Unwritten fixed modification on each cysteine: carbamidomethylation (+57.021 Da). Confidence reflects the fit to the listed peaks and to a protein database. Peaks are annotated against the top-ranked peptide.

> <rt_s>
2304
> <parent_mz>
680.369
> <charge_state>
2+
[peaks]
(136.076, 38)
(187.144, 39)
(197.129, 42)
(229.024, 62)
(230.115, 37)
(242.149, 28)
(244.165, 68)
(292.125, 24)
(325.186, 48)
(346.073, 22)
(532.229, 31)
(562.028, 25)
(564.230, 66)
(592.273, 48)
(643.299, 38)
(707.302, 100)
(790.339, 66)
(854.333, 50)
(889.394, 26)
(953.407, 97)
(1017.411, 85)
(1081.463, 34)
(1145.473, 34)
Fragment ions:
244.165	y2
790.339	b6
889.394	b7
Peptide call: (+42.01)-M(+15.99)DTLDRVVKPK
Confidence: strong, 90%
Other contenders: nothing close
Molecular formula: C58H102N16O19S; Monoisotopic mass: 1358.7228 Da; Explained intensity: 15%; Bond coverage: 3 of 10; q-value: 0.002; Precursor neutral mass: 1358.723 Da

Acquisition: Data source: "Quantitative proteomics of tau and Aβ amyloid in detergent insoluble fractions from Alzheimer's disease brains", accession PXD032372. The material is from Homo sapiens. The sample: material: frontal cortex; clinical group: Alzheimer's disease. Digestion protease: trypsin. Peptides were fragmented with HCD and the spectra were recorded on Orbitrap Eclipse.